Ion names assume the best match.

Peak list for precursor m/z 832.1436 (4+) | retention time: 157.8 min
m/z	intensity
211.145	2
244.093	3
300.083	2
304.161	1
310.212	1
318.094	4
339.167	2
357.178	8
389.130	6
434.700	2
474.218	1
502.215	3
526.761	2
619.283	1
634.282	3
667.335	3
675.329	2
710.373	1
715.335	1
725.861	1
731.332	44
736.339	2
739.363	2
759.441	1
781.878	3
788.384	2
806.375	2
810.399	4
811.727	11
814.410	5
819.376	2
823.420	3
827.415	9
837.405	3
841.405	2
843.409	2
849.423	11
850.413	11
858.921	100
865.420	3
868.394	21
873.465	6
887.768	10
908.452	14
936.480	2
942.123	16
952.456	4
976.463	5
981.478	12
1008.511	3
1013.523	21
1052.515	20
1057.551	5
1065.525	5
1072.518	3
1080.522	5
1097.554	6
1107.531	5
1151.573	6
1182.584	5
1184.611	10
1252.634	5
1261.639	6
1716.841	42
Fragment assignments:
ion	m/z
b3-H2O	300.08
y2	304.16
b3	318.09
b4	389.13
y8^2	434.70
a5	474.22
b5	502.22
y10^2	526.76
y6	634.28
y7	731.33
y22^3	811.73
y23^3	849.42
y8	868.39
y24^3	887.77
y25^3	942.12
y18^2	976.46
y9	981.48
y10	1052.52
y11	1151.57
y12	1252.63
Candidate peptides:
* DSDALYDLPLRDPEEDQTTVALHPGSGEER | high
PTMs: none
Formula: C140H217N39O55
Share of listed intensity explained: 36%
Protein: Inorganic phosphate transporter PT2 (PT2, A0A125YY03)
Residues whose order the peaks leave open: D1-D3, P9-D12, P13-T18, G25-E28, E29-R30
Likely interfering peptide: QDIIPLVPGGTGYSSHNTVEGVVR [z=3] - b2 244.09, b3 357.18, y7 759.44, y11 1184.61, y17 1716.84

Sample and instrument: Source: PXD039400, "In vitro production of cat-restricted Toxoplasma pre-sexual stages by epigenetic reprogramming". Species listed for the study: Homo sapiens and Toxoplasma gondii RH. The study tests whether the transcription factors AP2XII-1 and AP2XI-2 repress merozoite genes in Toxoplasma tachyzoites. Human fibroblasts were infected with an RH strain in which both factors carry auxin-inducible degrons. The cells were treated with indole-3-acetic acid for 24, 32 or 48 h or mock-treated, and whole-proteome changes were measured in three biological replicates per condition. Sample conditions: strain: RH AP2XII-1 mAID / AP2XI-2 mAID; material: infected human foreskin fibroblast cells; genotype: AP2XII-1 and AP2XI-2 conditional double knockdown (auxin-inducible degron); treatment: indole-3-acetic acid (AP2 depletion); time: 48 h; medium: DMEM with 10% fetal bovine serum. Cleaved with trypsin. MS used: Q Exactive HF.